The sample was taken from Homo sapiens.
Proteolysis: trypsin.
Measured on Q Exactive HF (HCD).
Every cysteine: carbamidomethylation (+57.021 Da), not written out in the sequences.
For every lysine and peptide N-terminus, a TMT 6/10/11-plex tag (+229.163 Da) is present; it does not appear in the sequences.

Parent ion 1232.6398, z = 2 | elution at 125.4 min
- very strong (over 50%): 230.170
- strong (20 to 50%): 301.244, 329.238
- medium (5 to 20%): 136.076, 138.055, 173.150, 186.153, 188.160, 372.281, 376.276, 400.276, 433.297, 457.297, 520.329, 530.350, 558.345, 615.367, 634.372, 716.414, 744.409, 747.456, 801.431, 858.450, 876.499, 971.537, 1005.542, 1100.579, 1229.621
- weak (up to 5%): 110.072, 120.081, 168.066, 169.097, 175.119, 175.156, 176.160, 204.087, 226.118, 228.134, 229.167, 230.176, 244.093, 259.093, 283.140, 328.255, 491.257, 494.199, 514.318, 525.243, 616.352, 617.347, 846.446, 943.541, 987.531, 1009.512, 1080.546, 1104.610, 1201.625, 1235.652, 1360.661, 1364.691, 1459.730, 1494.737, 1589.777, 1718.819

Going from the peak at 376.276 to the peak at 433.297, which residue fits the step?
The separation is 57.021, consistent with glycine (G) at residue mass 57.021.

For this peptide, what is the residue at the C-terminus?
Lysine, K.

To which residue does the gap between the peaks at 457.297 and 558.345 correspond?
Measured gap 101.048 versus residue mass 101.048: a match to threonine (T).

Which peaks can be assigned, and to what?
228.134  internal LN
230.170  intact tag
244.093  internal GEG
259.093  internal EE
301.244  a1
329.238  b1
372.281  a2
376.276  y1
400.276  b2
433.297  y2
457.297  b3
520.329  y3
530.350  a4
558.345  b4
615.367  b5
617.347  y4-NH3
634.372  y4
716.414  a6
744.409  b6
747.456  y5
801.431  b7
858.450  b8
876.499  y6
943.541  a9
971.537  b9
987.531  y7-H2O
1005.542  y7
1100.579  b10
1104.610  y8
1201.625  a11
1229.621  b11
1235.652  y9
1360.661  b12
1364.691  y10
1459.730  b13

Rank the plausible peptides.
VAGTGEGGLEEMVEELNSGK
ID confidence: 0.99

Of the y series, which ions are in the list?
y1, y2, y3, y4, y5, y6, y7, y8, y9 and y10.

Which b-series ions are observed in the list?
b1, b2, b3, b4, b5, b6, b7, b8, b9, b10, b11, b12 and b13.

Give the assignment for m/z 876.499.
m/z 876.499 corresponds to y6, i.e. the last 6 residues (ELNSGK), charge 1+.